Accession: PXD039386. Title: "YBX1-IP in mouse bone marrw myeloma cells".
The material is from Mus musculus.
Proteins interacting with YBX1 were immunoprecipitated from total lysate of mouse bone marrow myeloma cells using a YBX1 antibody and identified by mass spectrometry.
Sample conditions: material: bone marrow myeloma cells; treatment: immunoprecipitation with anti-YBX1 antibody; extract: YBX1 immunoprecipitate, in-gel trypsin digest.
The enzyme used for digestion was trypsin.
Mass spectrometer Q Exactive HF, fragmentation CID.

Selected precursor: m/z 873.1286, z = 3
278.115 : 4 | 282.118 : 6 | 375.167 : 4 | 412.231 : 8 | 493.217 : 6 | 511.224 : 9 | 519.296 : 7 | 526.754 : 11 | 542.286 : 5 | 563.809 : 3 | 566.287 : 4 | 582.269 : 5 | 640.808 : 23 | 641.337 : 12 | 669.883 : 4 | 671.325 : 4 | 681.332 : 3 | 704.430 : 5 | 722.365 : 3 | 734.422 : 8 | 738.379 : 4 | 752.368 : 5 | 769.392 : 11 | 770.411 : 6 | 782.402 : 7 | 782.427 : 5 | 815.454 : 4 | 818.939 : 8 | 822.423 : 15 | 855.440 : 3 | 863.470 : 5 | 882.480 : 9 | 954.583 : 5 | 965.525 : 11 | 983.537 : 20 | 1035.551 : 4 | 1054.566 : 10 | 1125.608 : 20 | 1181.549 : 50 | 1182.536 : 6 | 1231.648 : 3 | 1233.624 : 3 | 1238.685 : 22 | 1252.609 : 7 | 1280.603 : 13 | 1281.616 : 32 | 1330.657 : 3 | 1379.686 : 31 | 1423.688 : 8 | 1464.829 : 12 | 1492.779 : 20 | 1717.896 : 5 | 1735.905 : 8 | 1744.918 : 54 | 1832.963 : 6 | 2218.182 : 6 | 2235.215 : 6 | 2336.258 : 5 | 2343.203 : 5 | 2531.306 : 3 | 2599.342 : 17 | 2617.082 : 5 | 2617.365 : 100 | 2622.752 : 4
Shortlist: {"SH(+57.02)TQPITTEEVVIAATLQASAHQK": "low, 60%", "(+57.02)-SHTQPITTEEVVIAATLQASAHQK": "very low, 10%", "other": "very low, 30%"}
The peaks do not settle the modification site.
Ions assigned (first sequence): y3 (412.231), y6 (641.337), y7 (769.392), y8 (882.480), y9 (983.537), y10 (1054.566), y11 (1125.608), y12 (1238.685), y21 (2235.215), y22 (2336.258), b2 (282.118), b4 (511.224), b7 (822.423), b9++ (526.754), b10 (1181.549), b11 (1280.603), b11++ (640.808), b12 (1379.686), b13 (1492.779), b14++ (782.402), b16 (1735.905), b22 (2343.203), y7-NH3 (752.368), y9-H2O (965.525), y21-NH3 (2218.182), b4-H2O (493.217), b10-H2O++ (582.269), b12-H2O++ (681.332), b13-NH3++ (738.379), b16-H2O (1717.896), parent (2617.365), internal-PITTE (542.286), internal-PITTEE (671.325)